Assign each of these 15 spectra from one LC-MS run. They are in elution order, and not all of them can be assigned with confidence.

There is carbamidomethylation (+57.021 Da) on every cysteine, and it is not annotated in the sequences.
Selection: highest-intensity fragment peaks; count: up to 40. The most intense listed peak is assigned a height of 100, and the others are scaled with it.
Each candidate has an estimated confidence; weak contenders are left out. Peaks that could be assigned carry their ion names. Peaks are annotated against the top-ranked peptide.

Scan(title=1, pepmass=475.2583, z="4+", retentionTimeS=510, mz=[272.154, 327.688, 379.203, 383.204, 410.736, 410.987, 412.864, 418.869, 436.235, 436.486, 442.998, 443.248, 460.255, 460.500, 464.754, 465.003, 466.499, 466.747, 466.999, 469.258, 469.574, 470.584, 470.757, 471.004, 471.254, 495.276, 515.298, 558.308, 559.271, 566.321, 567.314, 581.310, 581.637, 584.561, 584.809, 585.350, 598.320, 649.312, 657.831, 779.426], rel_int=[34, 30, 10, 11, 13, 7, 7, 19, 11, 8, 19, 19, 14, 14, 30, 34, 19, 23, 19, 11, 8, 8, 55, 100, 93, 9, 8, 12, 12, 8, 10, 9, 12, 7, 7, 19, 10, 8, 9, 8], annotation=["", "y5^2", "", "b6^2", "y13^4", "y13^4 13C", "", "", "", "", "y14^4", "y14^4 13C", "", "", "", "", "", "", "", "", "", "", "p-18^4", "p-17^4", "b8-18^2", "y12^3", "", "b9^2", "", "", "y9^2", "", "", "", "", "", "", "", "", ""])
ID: EERPPRPPREERPPR [very likely, 90%]
Modified residues: none; Molecular formula: C80H132N30O24; Share of listed intensity explained: 49%; Bond coverage: 6 of 14; Order taken from the database: P4-R6, P7-R9, E11-R15

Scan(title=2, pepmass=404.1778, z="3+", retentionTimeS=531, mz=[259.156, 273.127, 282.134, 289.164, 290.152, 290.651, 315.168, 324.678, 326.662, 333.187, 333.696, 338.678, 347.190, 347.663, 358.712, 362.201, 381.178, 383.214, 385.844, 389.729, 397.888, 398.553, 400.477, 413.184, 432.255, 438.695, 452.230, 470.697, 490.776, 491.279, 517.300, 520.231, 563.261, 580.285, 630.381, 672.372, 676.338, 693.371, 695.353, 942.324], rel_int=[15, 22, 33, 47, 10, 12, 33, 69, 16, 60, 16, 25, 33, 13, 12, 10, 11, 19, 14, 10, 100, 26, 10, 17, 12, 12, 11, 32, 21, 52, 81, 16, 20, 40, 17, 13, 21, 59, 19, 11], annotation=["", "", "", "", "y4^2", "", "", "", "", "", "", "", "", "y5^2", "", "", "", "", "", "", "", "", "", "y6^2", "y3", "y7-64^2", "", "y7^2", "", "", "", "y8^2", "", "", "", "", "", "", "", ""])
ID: GNVDMDM[Oxidation]KER [very likely, 90%]
Modified residues: oxidation on M7; Molecular formula: C46H79N15O19S2; Share of listed intensity explained: 11%; Bond coverage: 6 of 9; Order taken from the database: G1-N2, K8-R10

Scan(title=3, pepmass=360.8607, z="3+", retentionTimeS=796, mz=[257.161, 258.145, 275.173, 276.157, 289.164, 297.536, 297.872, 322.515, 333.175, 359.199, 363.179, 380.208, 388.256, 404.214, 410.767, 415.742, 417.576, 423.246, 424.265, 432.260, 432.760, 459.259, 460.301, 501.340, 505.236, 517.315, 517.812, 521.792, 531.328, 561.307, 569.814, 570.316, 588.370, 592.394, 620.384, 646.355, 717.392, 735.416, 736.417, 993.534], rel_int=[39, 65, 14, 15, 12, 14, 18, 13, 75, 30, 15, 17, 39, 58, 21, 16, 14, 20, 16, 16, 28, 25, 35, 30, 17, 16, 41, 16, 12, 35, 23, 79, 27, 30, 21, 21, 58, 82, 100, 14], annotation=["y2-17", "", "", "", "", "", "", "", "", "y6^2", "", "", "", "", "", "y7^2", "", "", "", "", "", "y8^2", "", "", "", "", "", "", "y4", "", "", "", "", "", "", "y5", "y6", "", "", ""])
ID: YSIADEKVR [near certain, 99%]
Modified residues: none; Molecular formula: C47H77N13O16; Share of listed intensity explained: 16%; Bond coverage: 5 of 8; Order taken from the database: E6-R9
Probable second peptide in the scan: KHNLSLLQK/3 at m/z 360.89, with 275.17 = y2; 380.21 = b3; 388.26 = y3; 501.34 = y4; 588.37 = y5

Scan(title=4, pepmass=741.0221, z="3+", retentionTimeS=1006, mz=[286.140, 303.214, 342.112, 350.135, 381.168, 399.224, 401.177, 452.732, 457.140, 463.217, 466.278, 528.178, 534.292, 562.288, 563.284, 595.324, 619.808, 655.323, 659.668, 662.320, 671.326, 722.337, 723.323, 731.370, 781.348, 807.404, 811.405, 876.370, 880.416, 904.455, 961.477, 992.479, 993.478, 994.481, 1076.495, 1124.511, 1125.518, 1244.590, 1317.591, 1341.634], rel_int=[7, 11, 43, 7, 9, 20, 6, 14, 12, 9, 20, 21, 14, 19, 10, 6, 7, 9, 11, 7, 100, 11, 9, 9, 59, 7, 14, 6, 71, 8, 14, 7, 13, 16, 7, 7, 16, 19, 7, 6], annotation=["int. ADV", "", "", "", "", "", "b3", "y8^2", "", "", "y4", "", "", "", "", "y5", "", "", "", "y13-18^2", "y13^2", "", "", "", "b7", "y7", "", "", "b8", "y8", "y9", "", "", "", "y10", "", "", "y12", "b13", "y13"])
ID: RDEPPADVPPADGPPDEPPPR [near certain, 99%]
Modified residues: none; Molecular formula: C96H145N27O34; Share of listed intensity explained: 54%; Bond coverage: 10 of 20; Order taken from the database: R1-E3, P4-D7, P10-A11, P15-D16, P18-R21

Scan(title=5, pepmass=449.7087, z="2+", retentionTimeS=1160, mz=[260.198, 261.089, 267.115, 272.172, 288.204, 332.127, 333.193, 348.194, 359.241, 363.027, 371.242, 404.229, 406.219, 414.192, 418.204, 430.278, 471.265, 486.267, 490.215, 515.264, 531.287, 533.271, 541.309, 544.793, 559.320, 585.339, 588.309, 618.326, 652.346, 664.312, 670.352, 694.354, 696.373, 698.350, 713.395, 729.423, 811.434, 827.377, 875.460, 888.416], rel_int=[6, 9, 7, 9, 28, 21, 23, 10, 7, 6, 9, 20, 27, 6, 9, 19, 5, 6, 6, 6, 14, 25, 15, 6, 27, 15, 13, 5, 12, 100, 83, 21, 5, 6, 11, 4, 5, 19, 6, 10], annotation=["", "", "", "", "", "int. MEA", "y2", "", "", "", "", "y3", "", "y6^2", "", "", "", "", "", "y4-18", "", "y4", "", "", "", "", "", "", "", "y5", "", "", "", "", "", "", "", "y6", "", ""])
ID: AYMEAWK [near certain, 99%]
Modified residues: none; Molecular formula: C42H59N9O11S; Share of listed intensity explained: 34%; Bond coverage: 5 of 6; Order taken from the database: W6-K7

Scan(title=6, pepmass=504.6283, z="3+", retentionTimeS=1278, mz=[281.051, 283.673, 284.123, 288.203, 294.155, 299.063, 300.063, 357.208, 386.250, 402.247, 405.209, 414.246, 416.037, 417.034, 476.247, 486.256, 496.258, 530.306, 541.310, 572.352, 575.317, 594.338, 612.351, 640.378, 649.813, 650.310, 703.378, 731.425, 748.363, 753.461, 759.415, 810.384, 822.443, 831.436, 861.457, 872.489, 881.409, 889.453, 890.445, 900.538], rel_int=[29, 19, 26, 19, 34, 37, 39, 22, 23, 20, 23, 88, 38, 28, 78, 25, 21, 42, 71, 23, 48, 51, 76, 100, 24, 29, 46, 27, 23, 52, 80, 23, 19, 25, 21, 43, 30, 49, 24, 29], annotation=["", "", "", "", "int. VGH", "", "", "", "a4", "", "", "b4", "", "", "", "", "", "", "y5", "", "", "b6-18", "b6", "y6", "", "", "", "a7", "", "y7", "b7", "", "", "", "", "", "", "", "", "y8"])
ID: RTGVPTFLVGHVTK [very likely, 90%]
Modified residues: none; Molecular formula: C69H114N20O18; Share of listed intensity explained: 41%; Bond coverage: 5 of 13; Order taken from the database: R1-V4, P5-T6, G10-K14
Probable second peptide in the scan: VVPDASLQQVATER/3 at m/z 504.94, with 405.21 = y3; 476.25 = y4; 575.32 = y5; 703.38 = y6; 831.44 = y7

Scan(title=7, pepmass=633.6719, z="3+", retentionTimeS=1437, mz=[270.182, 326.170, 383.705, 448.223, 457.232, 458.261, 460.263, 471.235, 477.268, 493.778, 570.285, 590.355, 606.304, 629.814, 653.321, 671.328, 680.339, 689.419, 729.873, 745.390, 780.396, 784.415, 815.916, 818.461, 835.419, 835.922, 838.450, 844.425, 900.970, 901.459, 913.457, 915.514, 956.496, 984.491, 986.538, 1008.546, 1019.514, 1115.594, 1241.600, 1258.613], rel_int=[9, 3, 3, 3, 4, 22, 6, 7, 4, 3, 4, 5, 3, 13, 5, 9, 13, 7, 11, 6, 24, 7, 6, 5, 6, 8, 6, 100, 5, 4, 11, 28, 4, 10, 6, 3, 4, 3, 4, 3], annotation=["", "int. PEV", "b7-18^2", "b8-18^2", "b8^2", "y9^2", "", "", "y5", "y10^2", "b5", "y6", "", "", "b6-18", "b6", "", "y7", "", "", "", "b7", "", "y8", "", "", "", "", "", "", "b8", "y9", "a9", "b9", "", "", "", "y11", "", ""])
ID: MRNPATLEAPEVLTASAK [near certain, 99%]
Modified residues: none; Molecular formula: C81H139N23O27S; Share of listed intensity explained: 36%; Bond coverage: 9 of 17; Order taken from the database: M1-A5, T14-K18

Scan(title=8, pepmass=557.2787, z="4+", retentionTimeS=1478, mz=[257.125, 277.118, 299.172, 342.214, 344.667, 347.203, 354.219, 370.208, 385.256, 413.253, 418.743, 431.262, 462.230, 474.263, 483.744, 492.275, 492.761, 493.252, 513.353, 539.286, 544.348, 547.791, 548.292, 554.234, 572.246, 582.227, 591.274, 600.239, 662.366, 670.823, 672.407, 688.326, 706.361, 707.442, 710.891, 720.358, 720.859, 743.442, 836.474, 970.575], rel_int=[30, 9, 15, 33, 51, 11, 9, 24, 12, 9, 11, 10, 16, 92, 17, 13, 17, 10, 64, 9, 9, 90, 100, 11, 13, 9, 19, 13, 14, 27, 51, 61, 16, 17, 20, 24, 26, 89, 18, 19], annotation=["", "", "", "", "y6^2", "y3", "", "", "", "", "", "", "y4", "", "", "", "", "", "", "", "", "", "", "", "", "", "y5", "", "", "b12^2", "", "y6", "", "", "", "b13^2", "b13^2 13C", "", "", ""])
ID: AAKGELQFDHWGVVPEDTAR [very likely, 90%]
Modified residues: none; Molecular formula: C99H148N28O31; Share of listed intensity explained: 21%; Bond coverage: 6 of 19; Order taken from the database: A1-G12, T18-R20
Probable second peptide in the scan: AAGGIAGALGGIGK/2 at m/z 556.82, with 257.13 = b4; 370.21 = b5; 431.26 = y5; 544.35 = y6; 672.41 = y8; 743.44 = y9

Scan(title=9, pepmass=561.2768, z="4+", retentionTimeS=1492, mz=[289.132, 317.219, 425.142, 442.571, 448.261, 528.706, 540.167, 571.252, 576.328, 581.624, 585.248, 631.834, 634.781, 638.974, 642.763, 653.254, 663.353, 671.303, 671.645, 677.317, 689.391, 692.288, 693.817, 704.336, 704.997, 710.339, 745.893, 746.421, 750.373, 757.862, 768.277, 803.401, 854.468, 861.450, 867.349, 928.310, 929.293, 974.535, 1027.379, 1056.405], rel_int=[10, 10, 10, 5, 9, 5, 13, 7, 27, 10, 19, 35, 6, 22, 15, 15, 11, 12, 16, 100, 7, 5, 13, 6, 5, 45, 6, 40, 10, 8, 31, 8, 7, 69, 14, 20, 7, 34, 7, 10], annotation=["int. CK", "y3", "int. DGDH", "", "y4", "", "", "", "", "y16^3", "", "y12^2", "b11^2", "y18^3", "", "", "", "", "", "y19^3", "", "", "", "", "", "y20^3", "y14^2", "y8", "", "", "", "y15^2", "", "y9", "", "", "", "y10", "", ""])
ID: LVDGDHDIDCKIDGIGAMGLK [near certain, 98%]
Modified residues: only the fixed ones; Molecular formula: C94H156N26O33S2; Share of listed intensity explained: 58%; Bond coverage: 12 of 20; Order taken from the database: G4-D5, I8-D9, C10-K11, G14-A17, G19-K21

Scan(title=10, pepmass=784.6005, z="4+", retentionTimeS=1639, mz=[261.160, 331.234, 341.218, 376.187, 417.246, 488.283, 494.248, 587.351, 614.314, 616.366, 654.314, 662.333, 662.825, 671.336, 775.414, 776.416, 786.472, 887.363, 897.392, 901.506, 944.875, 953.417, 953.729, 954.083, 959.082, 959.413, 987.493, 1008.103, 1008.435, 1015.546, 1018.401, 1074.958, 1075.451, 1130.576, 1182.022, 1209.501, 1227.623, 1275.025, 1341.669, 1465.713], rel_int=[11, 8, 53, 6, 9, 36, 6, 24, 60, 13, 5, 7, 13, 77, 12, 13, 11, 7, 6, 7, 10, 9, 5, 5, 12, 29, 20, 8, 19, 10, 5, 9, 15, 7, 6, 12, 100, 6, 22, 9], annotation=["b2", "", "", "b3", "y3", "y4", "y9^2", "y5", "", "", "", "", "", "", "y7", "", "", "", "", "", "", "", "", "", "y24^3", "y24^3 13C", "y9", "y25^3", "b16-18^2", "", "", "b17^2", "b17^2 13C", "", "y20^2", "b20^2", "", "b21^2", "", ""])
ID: IFDAYYPDRYYNHDAEDPDGMVALER [very likely, 90%]
Modified residues: none; Molecular formula: C140H195N35O46S; Share of listed intensity explained: 34%; Bond coverage: 10 of 25; Order taken from the database: A4-Y6, P7-D17, P18-D19, L24-R26
Probable second peptide in the scan: ILNPDNDGLGEVLAK/2 at m/z 784.42, with 331.23 = y3; 341.22 = b3; 616.37 = y6; 786.47 = y8; 1015.55 = y10; 1130.58 = y11; 1227.62 = y12; 1341.67 = y13

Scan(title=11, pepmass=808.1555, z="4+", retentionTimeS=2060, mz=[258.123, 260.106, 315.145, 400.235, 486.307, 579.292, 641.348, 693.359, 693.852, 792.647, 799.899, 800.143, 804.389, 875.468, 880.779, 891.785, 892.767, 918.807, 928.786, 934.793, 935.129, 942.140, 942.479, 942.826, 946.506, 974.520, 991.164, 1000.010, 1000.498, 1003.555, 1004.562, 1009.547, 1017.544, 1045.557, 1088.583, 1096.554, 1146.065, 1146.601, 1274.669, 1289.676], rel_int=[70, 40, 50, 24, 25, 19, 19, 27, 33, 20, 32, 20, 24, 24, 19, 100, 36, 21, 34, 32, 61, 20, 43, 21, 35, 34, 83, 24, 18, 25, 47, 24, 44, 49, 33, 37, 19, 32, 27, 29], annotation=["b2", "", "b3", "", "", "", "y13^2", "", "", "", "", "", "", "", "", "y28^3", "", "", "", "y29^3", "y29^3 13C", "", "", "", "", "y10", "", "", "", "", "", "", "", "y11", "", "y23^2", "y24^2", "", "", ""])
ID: AWGIEPDAVVGHSMGEVAAAHVAGALSLEDAAK [very likely, 90%]
Modified residues: none; Molecular formula: C141H221N39O46S; Share of listed intensity explained: 34%; Bond coverage: 9 of 32; Order taken from the database: A1-W2, P6-V9, G11-A20, H21-V22, G24-K33

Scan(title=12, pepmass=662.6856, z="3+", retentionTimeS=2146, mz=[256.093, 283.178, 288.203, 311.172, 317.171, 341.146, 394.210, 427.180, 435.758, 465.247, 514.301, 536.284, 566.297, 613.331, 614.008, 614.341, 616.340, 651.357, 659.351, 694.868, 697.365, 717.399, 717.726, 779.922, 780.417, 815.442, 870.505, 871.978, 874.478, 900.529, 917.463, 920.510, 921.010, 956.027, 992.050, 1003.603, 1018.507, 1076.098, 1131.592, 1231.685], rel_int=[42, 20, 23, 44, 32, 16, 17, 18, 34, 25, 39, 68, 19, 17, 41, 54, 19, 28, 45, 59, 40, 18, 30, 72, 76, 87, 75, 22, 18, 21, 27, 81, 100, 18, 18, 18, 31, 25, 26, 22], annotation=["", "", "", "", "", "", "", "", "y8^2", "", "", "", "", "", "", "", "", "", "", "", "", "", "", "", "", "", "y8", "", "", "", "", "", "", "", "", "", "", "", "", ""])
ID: VIAVEDVGMAMPEAISVVR [toss-up, 60%]
Probable second peptide in the scan: DSAPGAPAAAPLAGLASVITHEHPELR/4 at m/z 662.85, with 288.20 = y2; 514.30 = y4; 651.36 = y5; 917.46 = y7; 1018.51 = y8; 1131.59 = y9

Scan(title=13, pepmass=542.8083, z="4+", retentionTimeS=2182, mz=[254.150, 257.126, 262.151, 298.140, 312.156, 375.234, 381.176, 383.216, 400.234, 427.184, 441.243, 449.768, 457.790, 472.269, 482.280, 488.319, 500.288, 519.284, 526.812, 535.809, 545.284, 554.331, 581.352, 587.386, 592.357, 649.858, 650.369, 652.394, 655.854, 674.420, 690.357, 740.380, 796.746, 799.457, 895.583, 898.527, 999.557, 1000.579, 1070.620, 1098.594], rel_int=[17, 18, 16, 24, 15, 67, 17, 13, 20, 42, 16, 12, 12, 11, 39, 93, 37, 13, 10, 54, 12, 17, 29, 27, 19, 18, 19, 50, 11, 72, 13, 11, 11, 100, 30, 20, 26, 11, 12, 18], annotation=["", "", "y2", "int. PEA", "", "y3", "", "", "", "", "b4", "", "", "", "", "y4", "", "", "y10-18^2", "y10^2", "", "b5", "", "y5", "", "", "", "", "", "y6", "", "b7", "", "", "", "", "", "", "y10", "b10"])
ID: AIQQLGEMKVPEAVSVLLSR [very likely, 90%]
Modified residues: none; Molecular formula: C95H166N26O29S; Share of listed intensity explained: 41%; Bond coverage: 9 of 19; Order taken from the database: A1-Q4, G6-E7, M8-V10, P11-V14, S19-R20
Probable second peptide in the scan: ESLDLATVFAVVHAR/3 at m/z 543.30, with 383.22 = y3; 482.28 = y4; 581.35 = y5; 799.46 = y7; 898.53 = y8

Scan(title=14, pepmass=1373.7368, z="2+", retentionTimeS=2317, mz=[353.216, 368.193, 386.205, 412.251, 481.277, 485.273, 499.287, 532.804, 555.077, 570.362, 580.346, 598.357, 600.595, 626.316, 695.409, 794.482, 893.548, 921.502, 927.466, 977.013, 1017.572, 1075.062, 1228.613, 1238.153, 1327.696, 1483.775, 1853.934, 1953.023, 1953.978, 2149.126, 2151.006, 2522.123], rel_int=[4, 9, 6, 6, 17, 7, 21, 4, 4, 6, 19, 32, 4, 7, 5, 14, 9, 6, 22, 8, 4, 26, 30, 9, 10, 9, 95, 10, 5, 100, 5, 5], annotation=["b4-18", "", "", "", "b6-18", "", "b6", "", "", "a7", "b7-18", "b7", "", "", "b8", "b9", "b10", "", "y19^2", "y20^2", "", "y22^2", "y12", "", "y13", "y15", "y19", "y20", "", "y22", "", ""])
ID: LVSAAGVPVVPGSEGVVPDVASALAEAER [very likely, 90%]
Modified residues: none; Molecular formula: C120H200N32O41; Share of listed intensity explained: 84%; Bond coverage: 8 of 28; Order taken from the database: L1-G6, P11-E14, G15-V16, P18-R29

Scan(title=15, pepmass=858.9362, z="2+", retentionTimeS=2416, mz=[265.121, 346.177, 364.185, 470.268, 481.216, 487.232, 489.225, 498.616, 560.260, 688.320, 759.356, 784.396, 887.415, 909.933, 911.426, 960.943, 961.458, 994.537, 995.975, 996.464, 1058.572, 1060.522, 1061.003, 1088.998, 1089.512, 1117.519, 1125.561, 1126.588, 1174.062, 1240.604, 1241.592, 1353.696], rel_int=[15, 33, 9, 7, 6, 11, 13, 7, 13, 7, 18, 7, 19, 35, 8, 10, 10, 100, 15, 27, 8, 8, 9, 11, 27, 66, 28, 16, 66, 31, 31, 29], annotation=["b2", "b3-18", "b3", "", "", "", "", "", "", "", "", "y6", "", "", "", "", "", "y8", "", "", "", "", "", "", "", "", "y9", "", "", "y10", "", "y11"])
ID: YTVLDMPLYFGEIR [very likely, 90%]
Modified residues: none; Molecular formula: C81H121N17O22S; Share of listed intensity explained: 36%; Bond coverage: 6 of 13; Order taken from the database: Y1-T2, P7-L8, Y9-R14

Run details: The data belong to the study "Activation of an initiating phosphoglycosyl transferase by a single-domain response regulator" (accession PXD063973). Sample origin: Myxococcus xanthus DK 1622. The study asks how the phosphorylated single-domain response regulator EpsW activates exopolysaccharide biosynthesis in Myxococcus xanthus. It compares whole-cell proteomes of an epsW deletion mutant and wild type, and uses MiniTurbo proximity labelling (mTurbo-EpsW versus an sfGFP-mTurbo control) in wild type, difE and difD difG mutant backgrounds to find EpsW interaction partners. Recorded for this sample: strain: DK1622 background; material: cells. Digested with trypsin. The mass spectrometer used was Orbitrap Exploris 480, with HCD as the fragmentation method.